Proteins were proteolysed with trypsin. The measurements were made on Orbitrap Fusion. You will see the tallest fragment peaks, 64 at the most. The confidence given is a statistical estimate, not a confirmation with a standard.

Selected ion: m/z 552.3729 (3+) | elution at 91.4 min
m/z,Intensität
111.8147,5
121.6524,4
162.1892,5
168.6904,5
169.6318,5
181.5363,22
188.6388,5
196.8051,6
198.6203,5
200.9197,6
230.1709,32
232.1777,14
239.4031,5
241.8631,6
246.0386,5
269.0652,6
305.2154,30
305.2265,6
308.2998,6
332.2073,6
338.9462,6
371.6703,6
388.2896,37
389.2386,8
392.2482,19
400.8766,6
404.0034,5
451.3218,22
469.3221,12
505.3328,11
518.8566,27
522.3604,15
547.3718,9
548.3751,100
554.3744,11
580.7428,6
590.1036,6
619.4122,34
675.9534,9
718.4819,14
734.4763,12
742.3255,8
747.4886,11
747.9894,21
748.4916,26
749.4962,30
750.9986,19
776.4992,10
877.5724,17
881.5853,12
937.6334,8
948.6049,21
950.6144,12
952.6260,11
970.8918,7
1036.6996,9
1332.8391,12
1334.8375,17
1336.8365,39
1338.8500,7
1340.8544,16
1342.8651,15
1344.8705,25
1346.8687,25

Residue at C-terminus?
K, that is, lysine.

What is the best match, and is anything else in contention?
[TMTpro]-SK[TMTpro]IVPAK[TMTpro]
Confidence: 95%

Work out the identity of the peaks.
305.22 intact tag, 392.25 b1+, 451.32 y1+, 469.32 b3++, 505.33 y2-NH3+, 518.86 b4++, 522.36 y2+, 619.41 y3+, 718.48 y4+, 937.63 b3+, 1036.70 b4+

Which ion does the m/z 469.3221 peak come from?
The peak at m/z 469.3221 is b3++: the first 3 residues (SKI), charge 2+.

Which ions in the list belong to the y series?
y1, y2, y3 and y4.

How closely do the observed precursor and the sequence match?
The calculated m/z comes out at 552.3727, for an error of +0.3 ppm.

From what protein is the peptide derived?
Fibrous sheath-interacting protein 2 (Fsip2, A2ARZ3), residues 5877 to 5883.